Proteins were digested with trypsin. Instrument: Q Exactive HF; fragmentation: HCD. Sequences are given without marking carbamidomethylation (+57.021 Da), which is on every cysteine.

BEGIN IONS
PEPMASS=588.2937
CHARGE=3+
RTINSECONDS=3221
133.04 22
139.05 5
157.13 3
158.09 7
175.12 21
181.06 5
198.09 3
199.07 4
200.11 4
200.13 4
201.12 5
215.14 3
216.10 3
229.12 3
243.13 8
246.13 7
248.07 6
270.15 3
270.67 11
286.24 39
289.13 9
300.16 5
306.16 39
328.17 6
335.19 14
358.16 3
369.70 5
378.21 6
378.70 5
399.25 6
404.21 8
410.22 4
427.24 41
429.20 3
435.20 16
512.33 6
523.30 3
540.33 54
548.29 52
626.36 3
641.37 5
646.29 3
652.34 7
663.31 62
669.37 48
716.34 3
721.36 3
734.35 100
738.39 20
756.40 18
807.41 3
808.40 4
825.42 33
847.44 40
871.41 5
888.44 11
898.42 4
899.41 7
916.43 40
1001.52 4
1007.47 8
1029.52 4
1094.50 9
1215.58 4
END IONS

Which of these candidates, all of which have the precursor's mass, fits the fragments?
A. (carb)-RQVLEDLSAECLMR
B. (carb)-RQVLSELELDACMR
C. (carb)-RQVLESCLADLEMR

(carb)-RQVLESCLADLEMR, option C.

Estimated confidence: probable, 90%
Ion assignments:
133.04  imm. C(cam)
158.09  y(1)-NH3
175.12  y(1)
200.11  b(1)
201.12  int. DL-CO
215.14  int. LE-CO
229.12  int. DL
243.13  int. LE
248.07  int. SC
270.67  b(4)²⁺
289.13  y(2)-NH3
300.16  int. LAD
306.16  y(2)
328.17  b(2)
335.19  b(5)²⁺
358.16  int. DLE
369.70  b(6)-H2O²⁺
378.70  b(6)²⁺
399.25  a(3)
410.22  b(3)-NH3
427.24  b(3)
429.20  int. ADLE
435.20  y(3)
512.33  a(4)
523.30  b(4)-NH3
540.33  b(4)
548.29  y(4)
641.37  a(5)
646.29  y(5)-NH3
652.34  b(5)-NH3
663.31  y(5)
669.37  b(5)
716.34  y(6)-H2O
734.35  y(6)
738.39  b(6)-H2O
756.40  b(6)
847.44  y(7)
888.44  a(7)
898.42  b(7)-H2O
899.41  b(7)-NH3
916.43  b(7)
1001.52  a(8)
1007.47  y(8)
1029.52  b(8)
1094.50  y(9)
1215.58  b(10)